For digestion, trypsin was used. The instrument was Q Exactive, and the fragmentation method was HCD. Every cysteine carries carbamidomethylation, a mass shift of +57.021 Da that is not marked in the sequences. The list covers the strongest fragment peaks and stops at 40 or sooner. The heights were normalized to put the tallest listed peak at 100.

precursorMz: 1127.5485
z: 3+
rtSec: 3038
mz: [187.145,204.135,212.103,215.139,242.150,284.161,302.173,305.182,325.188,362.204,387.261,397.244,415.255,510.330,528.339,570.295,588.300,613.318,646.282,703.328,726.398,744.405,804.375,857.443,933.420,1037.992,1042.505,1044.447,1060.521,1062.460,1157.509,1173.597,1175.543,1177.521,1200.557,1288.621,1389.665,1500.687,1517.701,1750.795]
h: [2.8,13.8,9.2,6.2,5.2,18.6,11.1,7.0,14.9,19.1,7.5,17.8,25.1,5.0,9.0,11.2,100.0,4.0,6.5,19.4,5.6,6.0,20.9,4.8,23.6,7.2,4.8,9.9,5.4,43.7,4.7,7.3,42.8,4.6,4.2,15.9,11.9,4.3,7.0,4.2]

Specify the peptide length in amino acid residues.
Residues: 31.

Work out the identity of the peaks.
m/z 187.15: TI-CO internal
m/z 204.14: y2
m/z 215.14: TI internal
m/z 242.15: QL internal
m/z 284.16: b3-H2O
m/z 302.17: b3
m/z 305.18: y3
m/z 362.20: y4
m/z 387.26: a4
m/z 397.24: b4-H2O
m/z 415.26: b4
m/z 510.33: b5-H2O
m/z 528.34: b5
m/z 570.30: y6-H2O
m/z 588.30: y6
m/z 703.33: y7
m/z 726.40: b7-H2O
m/z 744.41: b7
m/z 804.38: y8
m/z 857.44: b8-H2O
m/z 933.42: y9
m/z 1044.45: y10-H2O
m/z 1060.52: b10
m/z 1062.46: y10
m/z 1175.54: y11
m/z 1288.62: y12
m/z 1389.67: y13
m/z 1500.69: y14-NH3
m/z 1750.80: b16

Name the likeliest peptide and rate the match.
1. ISTILN(+0.98)TMGQLFDDAELQTLIEETDPEGTGK | 95%